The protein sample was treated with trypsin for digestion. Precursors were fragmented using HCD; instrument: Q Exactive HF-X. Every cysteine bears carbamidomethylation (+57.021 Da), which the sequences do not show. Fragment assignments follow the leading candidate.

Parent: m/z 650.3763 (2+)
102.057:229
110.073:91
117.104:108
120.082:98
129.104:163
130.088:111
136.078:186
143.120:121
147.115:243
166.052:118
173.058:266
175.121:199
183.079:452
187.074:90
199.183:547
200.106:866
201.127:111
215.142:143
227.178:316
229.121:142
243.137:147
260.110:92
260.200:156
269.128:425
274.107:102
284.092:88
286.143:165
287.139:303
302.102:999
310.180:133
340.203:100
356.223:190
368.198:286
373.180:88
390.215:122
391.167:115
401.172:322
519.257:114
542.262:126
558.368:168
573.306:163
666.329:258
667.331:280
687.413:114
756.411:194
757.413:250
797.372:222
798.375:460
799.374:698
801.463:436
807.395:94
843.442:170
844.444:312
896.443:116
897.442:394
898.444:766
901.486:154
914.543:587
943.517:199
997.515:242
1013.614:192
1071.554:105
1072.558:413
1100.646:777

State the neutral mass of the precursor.
Computed: 1298.738 Da. Method: (m/z − 1.00728) × 2.

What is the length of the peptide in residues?
12 residues in total.

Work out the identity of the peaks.
147.115 [y1 +K] | 260.200 [y2 +I] | 558.368 [y5 +ANI] | 687.413 [y6 +E] | 801.463 [y7 +N] | 914.543 [y8 +I] | 1013.614 [y9 +V] | 1100.646 [y10 +S] | 200.106 [b2 +AQ] | 287.139 [b3 +S] | 129.104 [y1-H2O] | 130.088 [y1-NH3] | 183.079 [b2-NH3] | 269.128 [b3-H2O] | 368.198 [b4-H2O] | 102.057 [imm E]

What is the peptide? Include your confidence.
AQSVINEANIIK, almost certain, 99%
Apparently also in the isolation window: DGEVVMFENTR [z=2] - 173.058 [b2] | 175.121 [y1] | 302.102 [b3] | 390.215 [y3] | 401.172 [b4] | 519.257 [y4] | 666.329 [y5] | 797.372 [y6] | 896.443 [y7]